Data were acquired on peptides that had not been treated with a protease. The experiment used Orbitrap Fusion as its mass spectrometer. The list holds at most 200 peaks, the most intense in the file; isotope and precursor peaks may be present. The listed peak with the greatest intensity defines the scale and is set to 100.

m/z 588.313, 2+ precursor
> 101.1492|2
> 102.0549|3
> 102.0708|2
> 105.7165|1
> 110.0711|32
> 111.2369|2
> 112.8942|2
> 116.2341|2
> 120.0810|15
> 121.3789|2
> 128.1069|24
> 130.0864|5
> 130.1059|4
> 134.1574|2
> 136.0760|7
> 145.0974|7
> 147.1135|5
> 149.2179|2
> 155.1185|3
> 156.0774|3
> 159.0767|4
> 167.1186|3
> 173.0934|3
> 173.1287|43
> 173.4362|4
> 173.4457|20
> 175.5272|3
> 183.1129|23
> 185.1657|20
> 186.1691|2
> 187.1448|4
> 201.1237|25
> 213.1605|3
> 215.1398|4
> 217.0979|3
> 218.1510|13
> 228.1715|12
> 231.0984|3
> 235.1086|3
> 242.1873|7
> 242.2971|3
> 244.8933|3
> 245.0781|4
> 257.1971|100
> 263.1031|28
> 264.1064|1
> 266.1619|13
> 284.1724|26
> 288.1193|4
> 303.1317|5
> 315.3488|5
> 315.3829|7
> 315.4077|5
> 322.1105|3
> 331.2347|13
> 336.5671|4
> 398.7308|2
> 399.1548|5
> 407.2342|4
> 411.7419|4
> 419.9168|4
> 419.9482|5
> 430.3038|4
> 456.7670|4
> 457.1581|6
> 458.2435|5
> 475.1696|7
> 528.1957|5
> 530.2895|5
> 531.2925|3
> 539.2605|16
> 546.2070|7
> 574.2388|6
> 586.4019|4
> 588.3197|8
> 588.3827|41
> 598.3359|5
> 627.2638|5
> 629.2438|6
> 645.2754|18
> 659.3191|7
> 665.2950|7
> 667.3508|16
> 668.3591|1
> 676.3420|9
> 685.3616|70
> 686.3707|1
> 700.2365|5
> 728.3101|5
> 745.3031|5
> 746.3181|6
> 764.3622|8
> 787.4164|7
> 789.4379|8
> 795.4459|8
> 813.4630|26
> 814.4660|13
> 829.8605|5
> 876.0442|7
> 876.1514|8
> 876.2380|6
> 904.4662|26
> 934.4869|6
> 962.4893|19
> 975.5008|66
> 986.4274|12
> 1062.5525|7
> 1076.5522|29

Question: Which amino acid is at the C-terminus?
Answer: Alanine (A).

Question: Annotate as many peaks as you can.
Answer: y(2) +KA = 218.1510, y(3) +L = 331.2347, y(4) +V = 430.3038, y(7) +ETE = 789.4379, y(8) +D = 904.4662, y(9) +A = 975.5008, y(10) +T = 1076.5522, b(2) +VT = 201.1237, b(7) = 746.3181, b(2)-H2O = 183.1129, b(7)-H2O = 728.3101, a(2) = 173.1287, TAD internal = 288.1193, DETE internal = 475.1696, immonium E = 102.0549

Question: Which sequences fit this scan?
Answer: VTADETEVLKA, secure

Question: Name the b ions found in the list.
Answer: b2 and b7.

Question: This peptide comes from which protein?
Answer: Zinc finger and BTB domain-containing protein 17 (ZBTB17, Q13105), residues 687 to 697.

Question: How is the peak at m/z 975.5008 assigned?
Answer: The m/z 975.5008 peak is y(9), meaning the last 9 residues (ADETEVLKA), charge 1+.

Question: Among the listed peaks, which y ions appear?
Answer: y2, y3, y4, y7, y8, y9 and y10.